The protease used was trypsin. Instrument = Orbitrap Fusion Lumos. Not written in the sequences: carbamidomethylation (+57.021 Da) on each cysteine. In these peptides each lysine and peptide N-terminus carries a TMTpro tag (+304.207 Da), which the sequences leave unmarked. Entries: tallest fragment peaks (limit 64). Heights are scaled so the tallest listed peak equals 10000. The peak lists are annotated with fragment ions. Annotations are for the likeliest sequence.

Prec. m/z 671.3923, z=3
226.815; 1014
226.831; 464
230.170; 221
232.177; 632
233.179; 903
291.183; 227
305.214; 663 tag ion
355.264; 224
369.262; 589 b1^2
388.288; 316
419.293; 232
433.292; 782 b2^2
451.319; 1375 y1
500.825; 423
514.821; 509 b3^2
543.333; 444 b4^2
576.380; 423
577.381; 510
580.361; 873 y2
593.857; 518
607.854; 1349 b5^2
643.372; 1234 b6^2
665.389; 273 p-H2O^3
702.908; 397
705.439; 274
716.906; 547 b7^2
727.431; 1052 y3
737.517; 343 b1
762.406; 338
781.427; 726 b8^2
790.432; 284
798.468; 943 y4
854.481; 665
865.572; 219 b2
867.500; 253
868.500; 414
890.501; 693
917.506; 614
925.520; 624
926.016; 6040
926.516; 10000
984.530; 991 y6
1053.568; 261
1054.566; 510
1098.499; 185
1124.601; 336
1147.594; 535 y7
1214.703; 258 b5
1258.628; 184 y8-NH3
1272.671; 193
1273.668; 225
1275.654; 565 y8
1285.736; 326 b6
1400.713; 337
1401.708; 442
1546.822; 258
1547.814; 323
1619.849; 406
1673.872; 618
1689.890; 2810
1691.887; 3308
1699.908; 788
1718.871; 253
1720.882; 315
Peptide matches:
#1 KQYGEAFEK	99%
Elemental formula: C74[13C]21H149N15[15N]6O25
Monoisotopic mass: 2011.1560 Da
Error: -0.5 ppm
Share of listed intensity explained: 28%
Bond coverage: 8 of 8
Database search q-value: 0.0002
Precursor neutral mass: 2011.155 Da
Order taken from the database: none